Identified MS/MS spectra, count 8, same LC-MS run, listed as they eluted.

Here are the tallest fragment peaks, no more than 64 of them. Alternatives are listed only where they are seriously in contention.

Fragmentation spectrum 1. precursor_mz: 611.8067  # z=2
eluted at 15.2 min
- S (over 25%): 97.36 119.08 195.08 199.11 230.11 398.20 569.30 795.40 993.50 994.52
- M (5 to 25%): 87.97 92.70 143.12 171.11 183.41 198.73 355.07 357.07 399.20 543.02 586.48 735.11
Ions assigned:
y5	569.30
y7	795.40
y7++	398.20
y9	993.50
b2	230.11
internal PT-CO	171.11
internal PT	199.11
Sequence: TQPTPEPEPAR
Conf.: 0.90
Molecular formula: C52H83N15O19; Calculated monoisotopic mass: 1221.5990 Da; Explained intensity: 58%; Bonds covered: 3 of 10; Protein match: Polymer-forming cytoskeletal protein (Pden_4474, A1BAJ4); Order not shown by the fragments: T1-Q2, P3-T4, P5-E6, P7-R11

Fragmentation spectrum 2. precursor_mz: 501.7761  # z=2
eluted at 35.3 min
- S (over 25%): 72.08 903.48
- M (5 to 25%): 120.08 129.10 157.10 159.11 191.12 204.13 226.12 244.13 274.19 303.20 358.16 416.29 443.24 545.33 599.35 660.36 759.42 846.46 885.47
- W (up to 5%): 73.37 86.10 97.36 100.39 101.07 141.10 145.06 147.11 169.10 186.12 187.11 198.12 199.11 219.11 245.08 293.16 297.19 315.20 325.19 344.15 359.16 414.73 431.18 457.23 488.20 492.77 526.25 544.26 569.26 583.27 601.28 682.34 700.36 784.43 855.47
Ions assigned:
y1	147.11
y2	204.13
y3	303.20
y4	416.29
y5	545.33
y6	660.36
y7	759.42
y8	846.46
y9	903.48
b2	157.10
b3	244.13
b7	700.36
y2-H2O	186.12
y2-NH3	187.11
y8-H2O++	414.73
y9-H2O	885.47
y9-H2O++	443.24
b3-H2O	226.12
b4-H2O	325.19
b6-H2O	569.26
b7-H2O	682.34
a2	129.10
parent-H2O++	492.77
internal GS	145.06
internal DE	245.08
internal VDE	344.15
internal DEL	358.16
internal GSVD	359.16
internal SVDE	431.18
internal VDEL	457.23
imm(V)	72.08
imm(L/I)	86.10
Sequence: VGSVDELVGK
Conf.: 0.99
Molecular formula: C43H75N11O16; Calculated monoisotopic mass: 1001.5393 Da; Explained intensity: 80%; Bonds covered: 9 of 9; Protein match: Electron transfer flavoprotein subunit beta (etfB, P38975); Order not shown by the fragments: none

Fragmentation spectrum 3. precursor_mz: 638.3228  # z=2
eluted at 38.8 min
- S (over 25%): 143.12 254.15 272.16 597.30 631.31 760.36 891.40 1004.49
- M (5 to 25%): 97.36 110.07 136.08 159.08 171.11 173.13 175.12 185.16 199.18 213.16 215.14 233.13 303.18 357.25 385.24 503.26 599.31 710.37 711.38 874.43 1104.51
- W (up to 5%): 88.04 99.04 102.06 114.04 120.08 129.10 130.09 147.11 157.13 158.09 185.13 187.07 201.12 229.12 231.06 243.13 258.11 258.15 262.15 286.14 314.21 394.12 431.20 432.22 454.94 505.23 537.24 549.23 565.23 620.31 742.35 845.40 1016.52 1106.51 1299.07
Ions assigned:
y1	175.12
y2	303.18
y3	432.22
y4	503.26
y5	631.31
y6	760.36
y7	891.40
y8	1004.49
b2	159.08
b3	272.16
b4	385.24
y1-NH3	158.09
y6-H2O	742.35
b3-H2O	254.15
a4	357.25
internal SL-CO	173.13
internal SL	201.12
internal EQ	258.11
internal SLL	314.21
imm(E)	102.06
Sequence: ASLLMEQAEQR
Conf.: 0.99
Molecular formula: C52H90N16O19S; Calculated monoisotopic mass: 1274.6289 Da; Explained intensity: 59%; Bonds covered: 9 of 10; Protein match: Phage holin family protein (Pden_1393, A1B1V0); Order not shown by the fragments: A1-S2

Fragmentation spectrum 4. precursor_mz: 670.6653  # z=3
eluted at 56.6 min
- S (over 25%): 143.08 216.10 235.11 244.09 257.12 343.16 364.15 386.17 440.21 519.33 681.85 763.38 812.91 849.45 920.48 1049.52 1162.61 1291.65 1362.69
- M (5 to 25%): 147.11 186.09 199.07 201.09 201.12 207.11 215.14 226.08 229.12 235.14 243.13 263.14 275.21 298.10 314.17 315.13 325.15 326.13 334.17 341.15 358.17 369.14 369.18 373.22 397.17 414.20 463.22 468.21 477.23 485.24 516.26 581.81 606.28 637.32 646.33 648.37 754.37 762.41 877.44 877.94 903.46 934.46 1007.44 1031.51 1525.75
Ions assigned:
y1	147.11
y2	275.21
y4	519.33
y5	648.37
y6	762.41
y7	849.45
y8	920.48
y9	1049.52
y10	1162.61
y10++	581.81
y11	1291.65
y11++	646.33
y12	1362.69
y12++	681.85
y13	1525.75
y13++	763.38
y14++	812.91
y15++	877.44
y16++	934.46
b2	143.08
b3	257.12
b4	386.17
b5	485.24
y8-NH3	903.46
y9-H2O	1031.51
y9-H2O++	516.26
y11-H2O++	637.32
y13-H2O++	754.37
b4-NH3	369.14
b5-NH3	468.21
a4	358.17
internal AN	186.09
internal AE	201.09
internal EV-CO	201.12
internal YA-CO	207.11
internal EL-CO	215.14
internal NE-CO	216.10
internal NE-H2O	226.08
internal EV	229.12
internal YA	235.11
internal VY-CO	235.14
internal EL	243.13
internal NE	244.09
internal VY	263.14
internal AEL	314.17
internal ANE	315.13
internal NEV-H2O	325.15
internal VYA	334.17
internal NEP	341.15
internal NEV	343.16
internal YAE	364.15
internal PFK	373.22
internal ANEV	414.20
internal EVYA	463.22
internal YAEL	477.23
y15++ M+1	877.94
Sequence: AANEVYAELEASNEPFKK
Conf.: 0.99
Molecular formula: C89H136N22O31; Calculated monoisotopic mass: 2008.9742 Da; Explained intensity: 93%; Bonds covered: 15 of 17; Protein match: TRAP dicarboxylate transporter-DctP subunit (Pden_1563, A1B2B9); Order not shown by the fragments: P15-F16

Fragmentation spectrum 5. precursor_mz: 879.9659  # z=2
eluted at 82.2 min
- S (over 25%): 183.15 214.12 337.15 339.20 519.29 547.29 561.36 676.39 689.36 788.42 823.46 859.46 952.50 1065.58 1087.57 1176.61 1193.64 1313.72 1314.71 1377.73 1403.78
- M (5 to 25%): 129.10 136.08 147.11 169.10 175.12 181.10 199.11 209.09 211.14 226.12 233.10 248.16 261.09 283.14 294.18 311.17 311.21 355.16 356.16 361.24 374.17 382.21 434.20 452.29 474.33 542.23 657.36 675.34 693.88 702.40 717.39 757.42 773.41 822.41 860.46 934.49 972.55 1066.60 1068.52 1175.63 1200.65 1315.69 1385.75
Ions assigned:
y1	175.12
y7	822.41
y9	1068.52
y12	1377.73
y12++	689.36
y14++	773.41
b2	214.12
b3	311.17
b4	382.21
y12-CH4SO	1313.72
Sequence: VNPAPLVM(ox)VNFESLGR
Conf.: 0.90
Molecular formula: C78H127N21O23S; Calculated monoisotopic mass: 1757.9134 Da; Explained intensity: 15%; Bonds covered: 6 of 15; Protein match: YjbF family lipoprotein (Pden_4135, A1B9K5); Order not shown by the fragments: V1-N2, P5-V7, M8-V9, N10-G15
Probable second peptide in the scan: EMLANIDLAATAEQLR, charge 2, m/z 879.96; its peaks: b2 261.09, b3 374.17, y6 717.39, y7 788.42, y8 859.46, y9 972.55, y10 1087.57, y11 1200.65, y13 1385.75

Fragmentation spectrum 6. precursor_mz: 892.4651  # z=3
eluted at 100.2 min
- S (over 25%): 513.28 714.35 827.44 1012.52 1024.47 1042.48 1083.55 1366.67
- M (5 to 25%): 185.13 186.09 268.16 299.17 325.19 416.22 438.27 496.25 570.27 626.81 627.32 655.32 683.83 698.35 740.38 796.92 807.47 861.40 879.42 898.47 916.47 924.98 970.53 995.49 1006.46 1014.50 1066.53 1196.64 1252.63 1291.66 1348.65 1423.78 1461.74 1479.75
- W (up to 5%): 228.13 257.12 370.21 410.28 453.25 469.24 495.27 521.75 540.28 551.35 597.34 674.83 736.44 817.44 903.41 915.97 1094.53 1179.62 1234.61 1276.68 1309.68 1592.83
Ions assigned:
y4	416.22
y5	513.28
y6	627.32
y7	714.35
y8	827.44
y9	898.47
y10	1012.52
y11	1083.55
y12	1196.64
y15	1423.78
b10	879.42
b11	1042.48
b13	1252.63
b15	1366.67
b16	1479.75
b17	1592.83
y5-H2O	495.27
y5-NH3	496.25
y10-NH3	995.49
y11-NH3	1066.53
y12-NH3	1179.62
b6-H2O	469.24
b7-H2O	540.28
b9-H2O	698.35
b11-H2O	1024.47
b13-H2O	1234.61
b15-H2O	1348.65
b16-H2O	1461.74
internal IA	185.13
internal AN	186.09
internal IGG	228.13
internal PIG	268.16
internal IAN	299.17
internal PIGG	325.19
internal IANA	370.21
internal PIGGL	438.27
internal PIGGLI	551.35
Sequence: IGTGGTAGTYYPIGGLIANAISNPPGSR
Conf.: 0.90
Molecular formula: C118H187N33O38; Calculated monoisotopic mass: 2674.3715 Da; Explained intensity: 79%; Bonds covered: 13 of 27; Protein match: TRAP transporter solute receptor, TAXI family (Pden_0664, A1AZT2); Order not shown by the fragments: I1-Y10, P12-I13, P25-R28

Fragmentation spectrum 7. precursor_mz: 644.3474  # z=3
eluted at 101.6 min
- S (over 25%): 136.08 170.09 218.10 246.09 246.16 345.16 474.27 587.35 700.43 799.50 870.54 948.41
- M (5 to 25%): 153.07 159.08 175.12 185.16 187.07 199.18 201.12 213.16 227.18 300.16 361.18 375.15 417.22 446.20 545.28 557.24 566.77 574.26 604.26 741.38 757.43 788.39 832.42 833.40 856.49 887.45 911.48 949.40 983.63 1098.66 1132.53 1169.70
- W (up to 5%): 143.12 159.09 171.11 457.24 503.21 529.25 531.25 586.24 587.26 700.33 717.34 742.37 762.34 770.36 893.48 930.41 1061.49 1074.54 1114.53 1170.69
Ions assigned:
y1	175.12
y2	246.16
y3	361.18
y4	474.27
y5	587.35
y6	700.43
y7	799.50
y8	870.54
y9	983.63
y10	1098.66
b2	246.09
b3	345.16
b4	446.20
b6	574.26
b10	948.41
b11	1061.49
b12	1132.53
y4-NH3	457.24
b6-NH3	557.24
b10-H2O	930.41
a2	218.10
internal AV-CO	143.12
internal TG	159.08
internal AV	171.11
internal VI-CO	185.16
internal AD	187.07
internal IL-CO	199.18
internal VT	201.12
internal VI	213.16
internal IL	227.18
internal ADL	300.16
internal STAD	375.15
Sequence: NMVTGASTADLAVILIDAR
Conf.: 0.99
Molecular formula: C82H143N23O28S; Calculated monoisotopic mass: 1930.0194 Da; Explained intensity: 75%; Bonds covered: 14 of 18; Protein match: Multifunctional fusion protein (cysC, A1BAB6); Order not shown by the fragments: N1-M2, G5-A6, S7-A9
Probable second peptide in the scan: QALEIADIGYVLVQGANR, charge 3, m/z 644.02; its peaks: y4 417.22, y5 545.28, b7 741.38, y7 757.43, y8 856.49, b9 911.48, b10 1074.54

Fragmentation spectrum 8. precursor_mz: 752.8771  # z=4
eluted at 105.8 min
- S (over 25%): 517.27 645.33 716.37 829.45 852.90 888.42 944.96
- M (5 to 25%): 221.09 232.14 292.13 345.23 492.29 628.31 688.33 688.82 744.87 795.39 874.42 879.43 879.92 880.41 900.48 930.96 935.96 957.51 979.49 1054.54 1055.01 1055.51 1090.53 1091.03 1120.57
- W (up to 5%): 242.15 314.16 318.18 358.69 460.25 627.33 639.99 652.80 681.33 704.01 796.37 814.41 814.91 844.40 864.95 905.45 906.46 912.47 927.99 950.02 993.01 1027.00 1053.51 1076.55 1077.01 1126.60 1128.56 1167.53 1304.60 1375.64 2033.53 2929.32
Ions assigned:
y2	232.14
y3	345.23
y4	460.25
y5	517.27
y6	645.33
y7	716.37
y7++	358.69
y8	829.45
y9	900.48
y10	957.51
y11	1120.57
b5	492.29
b9	880.41
b10	979.49
b12	1167.53
b13	1304.60
b13++	652.80
b14	1375.64
b14++	688.33
b15++	744.87
b16++	795.39
b17++	852.90
b18++	888.42
b19++	944.96
b21++	1055.01
b22++	1090.53
y6-H2O	627.33
y6-NH3	628.31
y6-H2O++	314.16
y18-H2O++	912.47
b19-H2O++	935.96
internal YG	221.09
internal GAL	242.15
internal YGA	292.13
b21++ M+1	1055.51
b22++ M+1	1091.03
Sequence: ALLGHSDADVGMHALTDAIYGALAQGDIGR
Conf.: 0.99
Molecular formula: C129H206N38O43S; Calculated monoisotopic mass: 3007.4822 Da; Explained intensity: 87%; Bonds covered: 20 of 29; Protein match: Bifunctional enzyme IspD/IspF (ispDF, A1B890); Order not shown by the fragments: A1-H5, S6-D9, G11-M12, G29-R30

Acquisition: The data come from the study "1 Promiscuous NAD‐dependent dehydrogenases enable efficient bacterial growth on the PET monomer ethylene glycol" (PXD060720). In terms of species, the sample is from Paracoccus denitrificans SD1. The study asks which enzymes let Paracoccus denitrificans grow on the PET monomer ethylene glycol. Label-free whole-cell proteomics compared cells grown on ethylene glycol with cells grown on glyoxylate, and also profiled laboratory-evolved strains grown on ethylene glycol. The sample was digested using trypsin. Setup: Orbitrap Exploris 480, HCD.